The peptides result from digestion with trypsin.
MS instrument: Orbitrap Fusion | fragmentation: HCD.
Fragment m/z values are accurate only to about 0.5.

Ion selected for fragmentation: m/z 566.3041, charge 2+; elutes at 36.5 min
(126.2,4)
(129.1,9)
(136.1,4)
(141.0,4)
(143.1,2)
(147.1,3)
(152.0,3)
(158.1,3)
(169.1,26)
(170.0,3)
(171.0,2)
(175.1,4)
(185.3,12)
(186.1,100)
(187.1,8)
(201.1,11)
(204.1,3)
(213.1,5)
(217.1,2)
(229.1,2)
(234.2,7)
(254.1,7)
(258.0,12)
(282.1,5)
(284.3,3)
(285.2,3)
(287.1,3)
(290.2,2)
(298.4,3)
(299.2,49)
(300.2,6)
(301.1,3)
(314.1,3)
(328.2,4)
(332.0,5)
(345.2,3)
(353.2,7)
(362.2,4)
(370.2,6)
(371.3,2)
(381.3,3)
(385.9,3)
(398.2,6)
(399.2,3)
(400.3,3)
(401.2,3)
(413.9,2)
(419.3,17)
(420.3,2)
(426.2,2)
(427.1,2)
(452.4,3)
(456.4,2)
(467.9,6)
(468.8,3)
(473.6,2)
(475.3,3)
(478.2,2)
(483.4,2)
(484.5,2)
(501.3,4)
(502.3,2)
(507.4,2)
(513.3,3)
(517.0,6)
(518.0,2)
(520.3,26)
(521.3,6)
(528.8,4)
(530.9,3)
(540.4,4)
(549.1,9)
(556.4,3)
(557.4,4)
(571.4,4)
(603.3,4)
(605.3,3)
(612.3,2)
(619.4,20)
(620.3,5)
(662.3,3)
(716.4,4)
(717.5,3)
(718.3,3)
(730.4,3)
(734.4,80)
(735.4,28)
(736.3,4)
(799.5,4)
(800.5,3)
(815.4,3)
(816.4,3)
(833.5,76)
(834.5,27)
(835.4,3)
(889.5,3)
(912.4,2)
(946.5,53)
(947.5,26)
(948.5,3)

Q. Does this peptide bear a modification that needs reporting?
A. No, none.

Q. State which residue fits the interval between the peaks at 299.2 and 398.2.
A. Observed difference: 99.0. Matching residue: valine (V). Residue mass: 99.1.

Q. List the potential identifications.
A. GQLVDVTGQSK
Probability correct: 0.99

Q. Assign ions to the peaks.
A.
- y1-H2O, 129.1
- y1, 147.1
- a2, 158.1
- b2-NH3, 169.1
- b2, 186.1
- y2-NH3, 217.1
- y2, 234.2
- b3-NH3, 282.1
- b3, 299.2
- y3-NH3, 345.2
- y3, 362.2
- a4, 370.2
- b4-NH3, 381.3
- b4, 398.2
- y4, 419.3
- y4 iso1, 420.3
- b5, 513.3
- y5, 520.3
- y5 iso1, 521.3
- b6, 612.3
- y6, 619.4
- y6 iso1, 620.3
- y7, 734.4
- y7 iso1, 735.4
- y8, 833.5
- y8 iso1, 834.5
- y9, 946.5
- y9 iso1, 947.5